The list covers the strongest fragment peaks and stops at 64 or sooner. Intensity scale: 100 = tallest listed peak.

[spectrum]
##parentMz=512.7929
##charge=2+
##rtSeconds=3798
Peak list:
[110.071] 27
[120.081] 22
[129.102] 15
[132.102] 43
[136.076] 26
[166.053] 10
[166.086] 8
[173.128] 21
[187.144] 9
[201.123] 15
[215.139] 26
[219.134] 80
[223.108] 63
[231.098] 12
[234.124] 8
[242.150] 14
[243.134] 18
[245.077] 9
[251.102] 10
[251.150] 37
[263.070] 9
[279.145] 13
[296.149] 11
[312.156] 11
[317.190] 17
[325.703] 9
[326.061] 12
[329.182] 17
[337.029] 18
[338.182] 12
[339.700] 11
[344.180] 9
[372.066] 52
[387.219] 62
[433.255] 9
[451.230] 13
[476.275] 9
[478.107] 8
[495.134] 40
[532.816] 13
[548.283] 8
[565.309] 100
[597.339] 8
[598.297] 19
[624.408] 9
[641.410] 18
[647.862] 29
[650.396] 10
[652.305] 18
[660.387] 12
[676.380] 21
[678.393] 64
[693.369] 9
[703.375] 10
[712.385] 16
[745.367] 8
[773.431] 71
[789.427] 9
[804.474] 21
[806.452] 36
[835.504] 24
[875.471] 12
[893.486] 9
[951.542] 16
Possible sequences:
1) LHSLNIQSL, probability 99%
Molecular formula: C45H77N13O14
Calculated monoisotopic mass: 1023.5713 Da
Backbone bonds with an ion: 6 of 8
From protein: Acyl-CoA dehydrogenase family member 11 (ACAD11, Q709F0)
Species: Homo sapiens
Order not fixed by the main ion series: L1-H2, L4-N5
Interpreted peaks:
565.309  b(5)
219.134  y(2)
678.393  b(6)
132.102  y(1)
251.150  b(2)
806.452  b(7)
110.071  imm. H
329.182  y(3)-H2O
201.123  y(2)-H2O
338.182  b(3)
660.387  b(6)-H2O
875.471  b(8)-H2O
339.700  b(6)²⁺
650.396  a(6)
893.486  b(8)
789.427  b(7)-NH3
433.255  b(4)-H2O
548.283  b(5)-NH3

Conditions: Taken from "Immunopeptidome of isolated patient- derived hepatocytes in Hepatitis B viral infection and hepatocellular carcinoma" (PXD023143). Biological source: Homo sapiens. Was there a digestion step? No, the peptides were measured without protease treatment. These are HCD spectra acquired on Orbitrap Fusion Lumos.